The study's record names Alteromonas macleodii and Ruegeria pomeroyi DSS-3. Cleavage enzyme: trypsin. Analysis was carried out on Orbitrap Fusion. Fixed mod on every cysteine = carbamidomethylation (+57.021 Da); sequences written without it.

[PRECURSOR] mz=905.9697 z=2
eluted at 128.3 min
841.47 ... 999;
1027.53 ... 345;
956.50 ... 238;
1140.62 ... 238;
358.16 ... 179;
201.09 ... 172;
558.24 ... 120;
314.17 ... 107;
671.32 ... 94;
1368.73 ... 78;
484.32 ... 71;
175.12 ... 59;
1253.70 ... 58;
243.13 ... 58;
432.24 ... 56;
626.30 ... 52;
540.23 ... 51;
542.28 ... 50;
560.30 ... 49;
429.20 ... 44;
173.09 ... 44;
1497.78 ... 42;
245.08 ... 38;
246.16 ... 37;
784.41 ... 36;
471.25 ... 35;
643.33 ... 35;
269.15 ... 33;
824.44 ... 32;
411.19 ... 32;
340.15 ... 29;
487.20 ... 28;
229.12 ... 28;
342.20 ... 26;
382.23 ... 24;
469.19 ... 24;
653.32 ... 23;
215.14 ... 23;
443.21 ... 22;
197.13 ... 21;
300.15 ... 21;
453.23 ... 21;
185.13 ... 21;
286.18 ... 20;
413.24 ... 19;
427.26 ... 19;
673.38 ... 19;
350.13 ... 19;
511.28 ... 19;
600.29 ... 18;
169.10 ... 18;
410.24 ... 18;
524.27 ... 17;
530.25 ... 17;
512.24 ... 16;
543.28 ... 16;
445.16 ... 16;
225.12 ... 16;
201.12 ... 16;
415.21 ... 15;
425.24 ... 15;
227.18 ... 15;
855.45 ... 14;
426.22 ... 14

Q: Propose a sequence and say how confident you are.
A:
#1 AEIEDLLADPALQWAR [0.99]

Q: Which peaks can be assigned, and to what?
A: {"169.10": "int(PA)", "173.09": "a2", "175.12": "y1", "185.13": "int(LA)", "201.09": "b2", "201.12": "int(DL-CO)", "215.14": "int(EI-CO)", "225.12": "int(EI-H2O)", "227.18": "int(LL)", "229.12": "int(DL)", "243.13": "int(EI)", "245.08": "int(ED)", "246.16": "y2", "286.18": "a3", "300.15": "int(LAD)", "314.17": "b3", "340.15": "int(IED-H2O)", "342.20": "int(DLL)", "358.16": "int(IED)", "410.24": "int(PALQ)", "413.24": "int(DLLA)", "415.21": "y3-NH3", "432.24": "y3", "443.21": "b4", "471.25": "int(IEDL)", "487.20": "int(EIED)", "530.25": "a5", "540.23": "b5-H2O", "542.28": "y4-H2O", "558.24": "b5", "560.30": "y4", "643.33": "a6", "653.32": "b6-H2O", "671.32": "b6", "673.38": "y5", "784.41": "b7", "824.44": "y7-NH3", "841.47": "y7", "855.45": "b8", "956.50": "y8", "1027.53": "y9", "1140.62": "y10", "1253.70": "y11", "1368.73": "y12", "1497.78": "y13"}

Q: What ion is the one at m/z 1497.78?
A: Ion: y13. m/z: 1497.78. Corresponds to the last 13 residues (EDLLADPALQWAR), charge 1+.

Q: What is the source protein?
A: DNA topoisomerase 4 subunit A (parC, Q5LVH5, Ruegeria pomeroyi), residues 482 to 497.

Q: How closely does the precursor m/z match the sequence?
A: Theoretical m/z = 905.9703, thus error = -0.7 ppm.